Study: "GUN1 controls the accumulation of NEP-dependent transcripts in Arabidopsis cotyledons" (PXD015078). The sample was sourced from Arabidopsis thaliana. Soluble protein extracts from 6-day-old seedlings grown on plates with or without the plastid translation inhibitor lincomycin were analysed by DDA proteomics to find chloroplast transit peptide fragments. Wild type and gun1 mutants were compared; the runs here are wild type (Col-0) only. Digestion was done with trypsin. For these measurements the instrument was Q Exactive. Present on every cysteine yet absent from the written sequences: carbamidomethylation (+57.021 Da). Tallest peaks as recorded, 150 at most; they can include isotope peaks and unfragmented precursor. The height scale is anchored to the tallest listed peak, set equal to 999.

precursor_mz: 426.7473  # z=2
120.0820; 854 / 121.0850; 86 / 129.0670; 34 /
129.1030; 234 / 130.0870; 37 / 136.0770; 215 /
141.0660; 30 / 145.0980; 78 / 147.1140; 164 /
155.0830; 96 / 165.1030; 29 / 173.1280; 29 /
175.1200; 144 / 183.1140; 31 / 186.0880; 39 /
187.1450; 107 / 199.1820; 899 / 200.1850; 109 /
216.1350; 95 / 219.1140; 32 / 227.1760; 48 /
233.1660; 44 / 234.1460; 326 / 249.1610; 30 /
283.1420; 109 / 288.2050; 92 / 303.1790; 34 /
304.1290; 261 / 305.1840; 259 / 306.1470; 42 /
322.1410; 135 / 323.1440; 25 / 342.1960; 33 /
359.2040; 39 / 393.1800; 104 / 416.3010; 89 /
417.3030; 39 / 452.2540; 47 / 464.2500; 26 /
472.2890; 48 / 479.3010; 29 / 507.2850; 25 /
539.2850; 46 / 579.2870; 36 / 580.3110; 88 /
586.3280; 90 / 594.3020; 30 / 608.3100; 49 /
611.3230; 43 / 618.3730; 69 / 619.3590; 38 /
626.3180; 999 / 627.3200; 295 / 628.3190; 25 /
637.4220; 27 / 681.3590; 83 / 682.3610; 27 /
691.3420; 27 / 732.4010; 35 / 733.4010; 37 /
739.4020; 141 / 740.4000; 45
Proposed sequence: LISSFASK
Conf.: very high, 99%
Other possibilities: none in contention
Modified residues: none
Formula: C39H65N9O12
Calculated monoisotopic mass: 851.4753 Da
Bond coverage: 7 of 7
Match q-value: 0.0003
Neutral mass: 851.480 Da
Residues the ladder does not order: none
Assignments:
626.3180	y6
199.1820	a2
120.0820	imm F
234.1460	y2
627.3200	y6 M+1
304.1290	int(SSF-H2O)
305.1840	y3
129.1030	y1-H2O
147.1140	y1
739.4020	y7
322.1410	int(SSF)
200.1850	a2 M+1
393.1800	int(SSFA)
216.1350	y2-H2O
121.0850	imm F M+1
608.3100	y6-H2O
227.1760	b2
452.2540	y4
539.2850	y5
740.4000	y7 M+1
306.1470	int(SFA)
130.0870	y1-NH3
219.1140	int(FA)
323.1440	int(SSF) M+1
628.3190	y6 M+2